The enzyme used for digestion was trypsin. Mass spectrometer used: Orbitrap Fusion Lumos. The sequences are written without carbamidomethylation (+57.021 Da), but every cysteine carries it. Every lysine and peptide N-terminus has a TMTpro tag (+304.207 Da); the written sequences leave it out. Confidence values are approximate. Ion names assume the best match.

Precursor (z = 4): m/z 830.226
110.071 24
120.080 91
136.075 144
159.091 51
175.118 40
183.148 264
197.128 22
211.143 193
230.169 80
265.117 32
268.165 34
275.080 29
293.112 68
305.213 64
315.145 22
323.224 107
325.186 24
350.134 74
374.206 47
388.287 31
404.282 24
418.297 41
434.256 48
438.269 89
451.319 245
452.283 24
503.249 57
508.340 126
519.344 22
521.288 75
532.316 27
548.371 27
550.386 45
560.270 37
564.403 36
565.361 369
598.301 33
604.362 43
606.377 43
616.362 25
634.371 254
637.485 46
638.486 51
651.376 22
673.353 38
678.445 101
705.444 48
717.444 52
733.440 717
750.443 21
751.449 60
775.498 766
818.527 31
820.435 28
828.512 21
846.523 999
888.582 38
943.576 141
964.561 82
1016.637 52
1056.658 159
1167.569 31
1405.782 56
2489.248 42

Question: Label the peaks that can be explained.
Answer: 451.319 -> y1, 508.340 -> y2, 565.361 -> y3, 678.445 -> y4, 775.498 -> y5, 888.582 -> y6, 1016.637 -> y8, 434.256 -> b1, 521.288 -> b2, 634.371 -> b3, 733.440 -> b4, 846.523 -> b5, 943.576 -> b6, 1056.658 -> b7, 1405.782 -> b10, 616.362 -> b3-H2O, 828.512 -> b5-H2O, 606.377 -> a3, 705.444 -> a4, 818.527 -> a5, 183.148 -> internal LP-CO, 211.143 -> internal LP, 265.117 -> internal YE-CO, 268.165 -> internal GIP, 275.080 -> internal NC, 293.112 -> internal YE, 315.145 -> internal WGA, 325.186 -> internal PLGG, 350.134 -> internal YEG, 374.206 -> internal PIY, 438.269 -> internal PILN, 503.249 -> internal PIYE, 560.270 -> internal PIYEG, 598.301 -> internal PILNC, 673.353 -> internal PIYEGI, 136.075 -> Y immonium, 159.091 -> W immonium, 305.213 -> whole tag

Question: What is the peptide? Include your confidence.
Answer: ESLVLPIYEGIPILNCWGALPLGGK 99%